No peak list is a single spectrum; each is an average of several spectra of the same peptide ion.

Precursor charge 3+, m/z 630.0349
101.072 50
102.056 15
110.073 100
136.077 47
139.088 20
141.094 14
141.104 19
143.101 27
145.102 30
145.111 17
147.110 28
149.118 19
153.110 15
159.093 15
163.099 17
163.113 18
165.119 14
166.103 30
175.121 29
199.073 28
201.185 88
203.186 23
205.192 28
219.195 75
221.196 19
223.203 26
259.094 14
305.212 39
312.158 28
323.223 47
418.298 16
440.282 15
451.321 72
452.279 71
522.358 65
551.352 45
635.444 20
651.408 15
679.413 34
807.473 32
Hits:
  (itraq8)-FVQQFGNQLAK(itraq8)	0.99
Mods: an iTRAQ 8-plex tag on the N-terminus and an iTRAQ 8-plex tag on K11
Bond coverage: 7 of 10
Taxon: Escherichia coli
Residues whose order the peaks leave open: F5-Q8
Fragment ions: imm. Q = 101.072, intact tag = 305.212, y1 = 451.321, b1 = 452.279, y2 = 522.358, b2 = 551.352, y3 = 635.444, b3 = 679.413, b4 = 807.473

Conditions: Sample species: Escherichia coli. Precursors were fragmented using HCD.